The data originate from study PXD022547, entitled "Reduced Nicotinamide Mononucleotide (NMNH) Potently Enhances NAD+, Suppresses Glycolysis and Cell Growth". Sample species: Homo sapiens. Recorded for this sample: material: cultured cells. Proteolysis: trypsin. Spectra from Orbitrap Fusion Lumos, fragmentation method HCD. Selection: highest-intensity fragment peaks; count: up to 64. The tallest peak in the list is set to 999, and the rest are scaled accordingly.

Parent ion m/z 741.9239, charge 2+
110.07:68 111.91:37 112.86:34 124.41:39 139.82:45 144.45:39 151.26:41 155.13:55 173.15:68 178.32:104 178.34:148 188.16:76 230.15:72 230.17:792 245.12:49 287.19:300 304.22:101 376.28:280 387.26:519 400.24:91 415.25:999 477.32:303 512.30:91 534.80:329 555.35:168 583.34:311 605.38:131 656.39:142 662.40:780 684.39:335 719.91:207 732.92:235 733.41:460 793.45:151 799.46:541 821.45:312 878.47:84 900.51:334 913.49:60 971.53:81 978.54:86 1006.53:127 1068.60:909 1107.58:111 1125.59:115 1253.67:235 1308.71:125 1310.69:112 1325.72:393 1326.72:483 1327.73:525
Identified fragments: y1 +K[TMT6plex] = 376.28, y2 +T = 477.32, y3 +Q = 605.38, y4 +G = 662.40, y5 +H = 799.46, y5++ = 400.24, y6 +T = 900.51, y8 +PA = 1068.60, y8++ = 534.80, b1 +[TMT6plex]-G = 287.19, b2 +Q = 415.25, b3 +P = 512.30, b4 +A = 583.34, b5 +T = 684.39, b6 +H = 821.45, b7 +G = 878.47, b8 +Q = 1006.53, b9 +T = 1107.58, a2 = 387.26, a4 = 555.35, a6 = 793.45, parent-H2O++ = 732.92, parent-NH3++ = 733.41, imm H = 110.07, whole tag = 230.17
Likeliest peptide: [TMT6plex]-GQPATHGQTK[TMT6plex]
Posterior probability: 0.99
Not ruled out: none
PTMs: a TMT 6/10/11-plex tag on the N-terminus and a TMT 6/10/11-plex tag on K10; Elemental formula: C58[13C]8H109N17[15N]2O19; Calculated monoisotopic mass: 1481.8356 Da; Mass error: -1.6 ppm; Source protein: Large ribosomal subunit protein uL3m (MRPL3, P09001); Organism: Homo sapiens; Observed mass: 1481.833 Da